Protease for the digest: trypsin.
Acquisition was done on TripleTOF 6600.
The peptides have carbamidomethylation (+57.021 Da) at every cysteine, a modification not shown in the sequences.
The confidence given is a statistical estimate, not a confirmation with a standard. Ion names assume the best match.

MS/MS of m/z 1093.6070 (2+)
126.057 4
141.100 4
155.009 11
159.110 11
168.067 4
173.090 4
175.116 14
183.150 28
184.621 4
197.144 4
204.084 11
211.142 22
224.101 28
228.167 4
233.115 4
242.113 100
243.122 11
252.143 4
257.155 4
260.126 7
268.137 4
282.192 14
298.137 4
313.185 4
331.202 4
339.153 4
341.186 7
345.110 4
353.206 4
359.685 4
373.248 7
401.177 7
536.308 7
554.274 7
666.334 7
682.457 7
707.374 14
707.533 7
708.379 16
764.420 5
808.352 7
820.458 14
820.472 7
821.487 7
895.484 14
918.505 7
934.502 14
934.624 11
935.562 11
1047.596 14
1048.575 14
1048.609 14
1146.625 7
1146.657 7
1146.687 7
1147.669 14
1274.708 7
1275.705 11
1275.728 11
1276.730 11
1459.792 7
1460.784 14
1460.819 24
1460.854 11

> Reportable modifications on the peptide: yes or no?
None to report.

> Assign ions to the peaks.
b2 173.09
y1 175.12
b3-H2O 242.11
y2-NH3 257.16
b3 260.13
b4-H2O 341.19
y3 373.25
int SGQQ 401.18
y4 536.31
y6 707.37
y7 820.47
y7 M+1 821.49
y8 934.50
y9 1047.60
y9 M+1 1048.61
y10 1146.66
y11 1274.71
y11 M+1 1275.71
y11 M+1 1275.73
y11 M+2 1276.73
y13 1459.79

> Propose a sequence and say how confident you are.
ATSVPIASGQQVLNIGNYVVR
ID confidence: 0.99

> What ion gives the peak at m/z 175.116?
The ion at m/z 175.116 is y1, corresponding to the last residue (R), charge 1+.

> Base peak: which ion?
At m/z 242.113: b3-H2O, corresponding to the first 3 residues (ATS), charge 1+ after loss of water.

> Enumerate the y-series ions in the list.
y1, y3, y4, y6, y7, y8, y9, y10, y11 and y13.

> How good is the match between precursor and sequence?
By calculation the m/z is 1093.6000, which means an error of +6.4 ppm.